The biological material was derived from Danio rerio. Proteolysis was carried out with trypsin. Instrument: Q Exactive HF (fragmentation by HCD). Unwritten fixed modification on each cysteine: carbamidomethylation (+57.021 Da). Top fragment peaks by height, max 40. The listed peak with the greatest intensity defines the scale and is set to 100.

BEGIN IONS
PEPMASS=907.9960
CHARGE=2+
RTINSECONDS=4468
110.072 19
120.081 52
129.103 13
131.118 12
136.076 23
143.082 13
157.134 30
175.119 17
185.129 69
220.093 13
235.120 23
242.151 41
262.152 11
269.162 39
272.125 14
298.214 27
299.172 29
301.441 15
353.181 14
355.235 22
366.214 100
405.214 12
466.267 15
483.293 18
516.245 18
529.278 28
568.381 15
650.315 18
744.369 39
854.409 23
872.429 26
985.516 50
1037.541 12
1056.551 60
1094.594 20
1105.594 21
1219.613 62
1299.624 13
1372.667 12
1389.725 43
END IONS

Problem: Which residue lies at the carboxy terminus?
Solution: Leucine or isoleucine, written L/I.

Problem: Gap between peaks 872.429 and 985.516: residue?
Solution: A gap of 113.087 fits leucine or isoleucine (L/I), residue mass 113.084.

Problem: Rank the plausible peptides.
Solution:
1) ALLQGLYALQSQYPHL - 99%

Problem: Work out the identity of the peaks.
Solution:
imm(H) 110.072
imm(Y) 136.076
a2 157.134
b2 185.129
int PH 235.120
int LQ 242.151
y2 269.162
b3 298.214
int LQG 299.172
int LLQ 355.235
y3 366.214
int GLYA 405.214
b5-NH3 466.267
b5 483.293
y4 529.278
y6 744.369
y7 872.429
y8 985.516
y9 1056.551
y10 1219.613
y12 1389.725

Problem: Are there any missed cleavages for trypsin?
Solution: None present.

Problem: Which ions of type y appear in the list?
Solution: y2, y3, y4, y6, y7, y8, y9, y10 and y12.